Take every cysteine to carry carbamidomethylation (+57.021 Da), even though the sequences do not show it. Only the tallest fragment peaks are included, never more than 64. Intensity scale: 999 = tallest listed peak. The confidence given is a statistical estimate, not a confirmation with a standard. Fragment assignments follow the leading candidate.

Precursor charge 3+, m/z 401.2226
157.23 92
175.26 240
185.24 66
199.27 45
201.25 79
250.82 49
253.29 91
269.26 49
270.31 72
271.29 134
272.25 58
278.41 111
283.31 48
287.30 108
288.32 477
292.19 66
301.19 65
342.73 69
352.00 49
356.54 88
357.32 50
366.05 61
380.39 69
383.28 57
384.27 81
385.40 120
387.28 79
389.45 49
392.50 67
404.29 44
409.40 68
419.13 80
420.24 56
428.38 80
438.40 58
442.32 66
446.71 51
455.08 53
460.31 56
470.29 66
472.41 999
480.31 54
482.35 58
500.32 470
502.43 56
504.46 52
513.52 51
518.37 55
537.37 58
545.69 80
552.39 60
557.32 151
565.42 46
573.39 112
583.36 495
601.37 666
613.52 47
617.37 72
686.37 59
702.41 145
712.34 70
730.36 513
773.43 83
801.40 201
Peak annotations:
157.23  y1-H2O
175.26  y1
253.29  b2-NH3
271.29  y2-NH3
288.32  y2
384.27  y3-NH3
385.40  b3
409.40  y7 2+
472.41  y4
482.35  b4-H2O
500.32  b4
583.36  b5-H2O
601.37  b5 or y5
702.41  y6
730.36  b6
801.40  b7
Call: LRDDTEAIIR, very strong
Molecular formula: C50H88N16O18 | Theoretical neutral mass: 1200.6463 Da | Error: -0.2 ppm | Bond coverage: 6 of 9 | Taxon: Pogona vitticeps | Order not fixed by the main ion series: L1-D3, T5-E6

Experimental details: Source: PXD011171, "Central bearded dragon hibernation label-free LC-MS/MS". Biological source: Pogona vitticeps. Proteins were subjected to digestion with trypsin. Instrument for these spectra: Orbitrap Fusion Lumos. Fragment masses are of low resolution, good to about 0.5 m/z.